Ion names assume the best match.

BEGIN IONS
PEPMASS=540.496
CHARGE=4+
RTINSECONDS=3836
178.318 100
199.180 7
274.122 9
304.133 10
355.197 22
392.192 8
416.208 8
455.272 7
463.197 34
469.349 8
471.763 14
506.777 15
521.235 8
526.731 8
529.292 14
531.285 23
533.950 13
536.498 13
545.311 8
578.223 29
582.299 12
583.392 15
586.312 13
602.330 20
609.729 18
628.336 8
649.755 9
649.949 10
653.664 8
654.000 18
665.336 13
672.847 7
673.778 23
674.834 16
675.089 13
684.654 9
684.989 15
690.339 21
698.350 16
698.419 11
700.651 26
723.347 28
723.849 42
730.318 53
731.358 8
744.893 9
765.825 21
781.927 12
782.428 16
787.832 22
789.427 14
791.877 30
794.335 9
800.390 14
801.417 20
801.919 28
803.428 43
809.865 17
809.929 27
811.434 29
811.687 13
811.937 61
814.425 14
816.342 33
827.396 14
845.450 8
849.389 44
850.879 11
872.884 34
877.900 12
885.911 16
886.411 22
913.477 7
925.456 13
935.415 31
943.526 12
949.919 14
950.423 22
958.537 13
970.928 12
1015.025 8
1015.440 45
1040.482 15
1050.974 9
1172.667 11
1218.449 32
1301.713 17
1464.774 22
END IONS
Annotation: 545.31: y(5), 602.33: y(6) +G, 958.54: y(9) +KID, 731.36: y(13)^2+, 885.91: y(16)^2+ +GDH, 416.21: z(4), 529.29: z(5) +I, 586.31: z(6) +G, 814.43: z(8) +ID, 471.76: z(9)^2+ +K, 723.35: z(13)^2+, 791.88: z(14)^2+ +H, 849.39: z(15)^2+ +D, 877.90: z(16)^2+ +G, 935.42: z(17)^2+ +D, 274.12: b(2) +LC(cam), 463.20: c(4), 578.22: c(5) +D, 1218.45: c(10), 609.73: c(10)^2+, 673.78: c(11)^2+ +K, 730.32: c(12)^2+ +I, 787.83: c(13)^2+ +D, 816.34: c(14)^2+ +G, 872.88: c(15)^2+ +I, 949.92: c(17)^2+ +GP, 1015.44: c(18)^2+ +M, 665.34: y(12)-NH3^2+, 943.53: z(9)+H, 723.85: z(13)^2+ isotope, 886.41: y(16)^2+ isotope, 950.42: c(17)^2+ isotope
ID: LC(cam)DGDHDIDC(cam)KIDGIGPMK, probability 99%
PTMs: carbamidomethylation on C2 and carbamidomethylation on C10 | Chemical formula: C88H143N25O32S3 | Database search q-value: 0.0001 | Residues whose order the peaks leave open: L1-C2, D7-C10, G16-P17

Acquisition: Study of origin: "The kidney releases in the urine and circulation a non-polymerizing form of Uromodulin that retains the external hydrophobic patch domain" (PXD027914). The proteins underwent trypsin digestion. Fragmentation was done with EThcD.